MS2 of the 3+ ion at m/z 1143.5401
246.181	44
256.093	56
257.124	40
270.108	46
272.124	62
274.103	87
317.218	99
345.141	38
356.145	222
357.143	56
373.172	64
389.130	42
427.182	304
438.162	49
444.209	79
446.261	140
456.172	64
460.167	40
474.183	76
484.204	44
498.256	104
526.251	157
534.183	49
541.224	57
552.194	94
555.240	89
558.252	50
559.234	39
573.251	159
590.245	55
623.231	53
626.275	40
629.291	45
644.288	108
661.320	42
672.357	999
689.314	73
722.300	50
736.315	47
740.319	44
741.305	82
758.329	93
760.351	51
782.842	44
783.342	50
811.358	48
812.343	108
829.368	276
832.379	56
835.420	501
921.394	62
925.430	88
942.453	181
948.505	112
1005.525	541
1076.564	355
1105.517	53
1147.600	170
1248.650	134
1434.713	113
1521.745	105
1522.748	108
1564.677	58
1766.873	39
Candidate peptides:
1) AEASDVANAIYDGTDAVMLSGETAAGLYPEEAVK	almost certain
PTMs: none
Formula: C147H230N36O56S
Theoretical neutral mass: 3427.5977 Da
Error: +0.2 ppm
Share of listed intensity explained: 82%
Bond coverage: 21 of 33
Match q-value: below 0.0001
Measured neutral mass: 3427.598 Da
Order not fixed by the main ion series: A1-A3, S4-D5, D12-A16, V17-L19, G21-E22, P29-E30, V33-K34
Explained peaks:
672.357 y6+
1005.525 y9+
835.420 y7+
1076.564 y10+
427.182 int. PEEA
829.368 b9+
356.145 int. PEE
942.453 b10+
1147.600 y11+
573.251 b6+
526.251 int. PEEAV
446.261 y4+
1248.650 y12+
1434.713 y14+
948.505 y8+
812.343 b9-NH3+
644.288 b7+
1522.748 y15+ iso1
1521.745 y15+
317.218 y3+
758.329 b8+
555.240 b6-H2O+
925.430 b10-NH3+
274.103 int. ASD
741.305 b8-NH3+
474.183 b5+
373.172 int. ASDV
456.172 b5-H2O+
272.124 b3+
1564.677 b16+
256.093 int. ASD-H2O
1105.517 b11+
811.358 b9-H2O+
740.319 b8-H2O+
246.181 y2+
389.130 int. DGTD
257.124 int. ANA
626.275 b7-H2O+
345.141 int. GTDA

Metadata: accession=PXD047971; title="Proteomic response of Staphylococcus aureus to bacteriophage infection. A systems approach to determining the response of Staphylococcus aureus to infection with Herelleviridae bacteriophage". Sampled organism(s): Staphylococcus aureus. Sample details: strain: SA191REV (sequence type 239); material: cells; medium: LB. Proteolysis: trypsin. MS instrument: Q Exactive HF.